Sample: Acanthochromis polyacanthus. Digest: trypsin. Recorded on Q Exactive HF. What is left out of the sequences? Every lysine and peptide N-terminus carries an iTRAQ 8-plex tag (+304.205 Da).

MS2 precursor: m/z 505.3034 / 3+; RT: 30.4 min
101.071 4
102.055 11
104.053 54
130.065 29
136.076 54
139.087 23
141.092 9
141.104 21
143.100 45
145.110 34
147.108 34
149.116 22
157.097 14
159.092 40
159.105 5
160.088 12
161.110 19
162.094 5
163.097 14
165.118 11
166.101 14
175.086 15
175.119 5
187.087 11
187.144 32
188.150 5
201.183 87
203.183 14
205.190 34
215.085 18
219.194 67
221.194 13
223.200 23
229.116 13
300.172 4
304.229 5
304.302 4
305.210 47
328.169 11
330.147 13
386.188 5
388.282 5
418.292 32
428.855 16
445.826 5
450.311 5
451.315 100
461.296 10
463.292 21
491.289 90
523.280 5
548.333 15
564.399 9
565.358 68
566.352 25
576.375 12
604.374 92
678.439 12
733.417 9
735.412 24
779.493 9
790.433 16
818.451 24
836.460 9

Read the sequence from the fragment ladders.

Precursor: m/z 505.3034; charge: 3+; neutral mass: 1512.888 Da.

y series, C-terminal end first, starting from the mass of water plus a proton (19.018):
y1 451.315: +432.297 = K(+304.21)
y2 565.358: +114.043 = N
y3 678.439: +113.081 = L/I
y4 779.493: +101.054 = T
Beyond the last y ion, up to the whole peptide (MH+): 734.40 = an open gap

b series | from N-terminus | start H+ (1.007):
b1 491.289: +490.282 = W with the terminal +304.21
b2 604.374: +113.085 = L/I
b3 735.412: +131.038 = M
b4 836.460: +101.048 = T
The whole peptide (MH+ - H2O) lies 659.43 above the last b ion, matching an open gap

The peptide matched here is WLMTLNK; its mass is calculated as 1512.895 Da. The masses do not tell L from I, so that choice is not read from the ladders.

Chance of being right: 99%
Assignments: 451.315 [y1]; 565.358 [y2]; 678.439 [y3]; 779.493 [y4]; 491.289 [b1]; 604.374 [b2]; 735.412 [b3]; 836.460 [b4]; 548.333 [y2-NH3]; 818.451 [b4-H2O]; 463.292 [a1]; 576.375 [a2]; 104.053 [imm. M]; 159.092 [imm. W]; 305.210 [whole tag]